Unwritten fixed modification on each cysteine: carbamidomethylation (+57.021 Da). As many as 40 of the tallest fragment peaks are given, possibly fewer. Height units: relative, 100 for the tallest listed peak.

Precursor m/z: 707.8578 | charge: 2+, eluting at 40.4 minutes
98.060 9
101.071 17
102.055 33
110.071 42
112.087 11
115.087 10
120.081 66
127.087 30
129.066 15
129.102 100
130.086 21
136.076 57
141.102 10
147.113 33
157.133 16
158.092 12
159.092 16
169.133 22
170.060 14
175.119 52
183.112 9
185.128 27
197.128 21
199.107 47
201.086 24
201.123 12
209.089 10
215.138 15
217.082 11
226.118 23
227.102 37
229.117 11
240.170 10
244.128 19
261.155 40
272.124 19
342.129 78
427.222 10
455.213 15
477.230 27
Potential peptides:
  VPEDLAEAITDNK (prob. 0.90)
Theoretical neutral mass: 1413.6987 Da
Intensity explained: 30%
Cleavages seen: 4 of 12
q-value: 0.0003
Observed mass: 1413.701 Da
Stretches of unproven order: V1-P2, E3-I9, T10-D11
Explained peaks: {"y1-H2O": 129.102, "y2": 261.155, "y1": 147.113, "Imm-E": 102.055, "y4": 477.230, "a2": 169.133, "b2": 197.128, "y1-NH3": 130.086, "y2-NH3": 244.128}

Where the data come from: For digestion, trypsin was used. Acquired with HCD fragmentation.